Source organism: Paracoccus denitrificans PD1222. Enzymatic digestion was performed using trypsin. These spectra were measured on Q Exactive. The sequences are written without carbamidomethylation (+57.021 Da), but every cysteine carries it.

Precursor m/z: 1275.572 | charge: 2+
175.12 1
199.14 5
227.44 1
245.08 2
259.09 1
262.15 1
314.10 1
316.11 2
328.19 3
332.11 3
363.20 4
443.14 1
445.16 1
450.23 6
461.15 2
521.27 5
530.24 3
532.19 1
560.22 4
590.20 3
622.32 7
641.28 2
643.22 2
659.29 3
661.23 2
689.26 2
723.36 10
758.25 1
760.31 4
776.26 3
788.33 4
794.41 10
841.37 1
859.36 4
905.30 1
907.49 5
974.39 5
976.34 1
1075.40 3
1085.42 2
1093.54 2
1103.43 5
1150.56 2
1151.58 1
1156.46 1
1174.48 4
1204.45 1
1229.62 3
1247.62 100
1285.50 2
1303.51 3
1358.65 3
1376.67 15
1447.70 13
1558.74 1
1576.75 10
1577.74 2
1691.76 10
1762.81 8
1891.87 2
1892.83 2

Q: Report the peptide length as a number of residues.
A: It has 25 residues.

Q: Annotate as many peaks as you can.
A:
m/z 175.12: y1
m/z 262.15: y2
m/z 363.20: y3
m/z 450.23: y4
m/z 521.27: y5
m/z 622.32: y6
m/z 723.36: y7
m/z 794.41: y8
m/z 907.49: y9
m/z 1093.54: y11
m/z 1150.56: y12
m/z 1247.62: y13
m/z 1376.67: y14
m/z 1447.70: y15
m/z 1576.75: y16
m/z 1691.76: y17
m/z 1762.81: y18
m/z 1891.87: y19
m/z 199.14: b2
m/z 328.19: b3
m/z 530.24: b5
m/z 659.29: b6
m/z 788.33: b7
m/z 859.36: b8
m/z 974.39: b9
m/z 1103.43: b10
m/z 1174.48: b11
m/z 1303.51: b12
m/z 1229.62: y13-H2O
m/z 1358.65: y14-H2O
m/z 1558.74: y16-H2O
m/z 641.28: b6-H2O
m/z 841.37: b8-H2O
m/z 1085.42: b10-H2O
m/z 1156.46: b11-H2O
m/z 1285.50: b12-H2O
m/z 245.08: int DE
m/z 259.09: int EE
m/z 314.10: int ESD-H2O
m/z 316.11: int EAD
m/z 332.11: int ESD
m/z 445.16: int DEEA
m/z 461.15: int ESDE

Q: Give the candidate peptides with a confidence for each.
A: VVESDEEADEAEPGGELATTASTSR - high

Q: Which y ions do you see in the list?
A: y1, y2, y3, y4, y5, y6, y7, y8, y9, y11, y12, y13, y14, y15, y16, y17, y18 and y19.